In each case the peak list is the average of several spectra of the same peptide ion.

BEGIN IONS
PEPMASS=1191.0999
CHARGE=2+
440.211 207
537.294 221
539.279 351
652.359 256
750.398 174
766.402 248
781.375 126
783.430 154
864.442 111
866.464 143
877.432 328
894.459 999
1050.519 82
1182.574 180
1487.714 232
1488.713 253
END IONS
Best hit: IYYVLNQPPENWNGGVGFVSK (90%)
Mods: none
Intensity explained: 93%
Assignments: b3 (440.21) | y5 (537.29) | b4 (539.28) | b5 (652.36) | y8 (750.40) | b6 (766.40) | y9 (864.44) | a7 (866.46) | b7-NH3 (877.43) | b7 (894.46) | y10 (1050.52) | parent-NH3++ (1182.57) | y14 (1487.71) | y14 13C (1488.71)

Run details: The sample comes from Zea mays. These are CID spectra.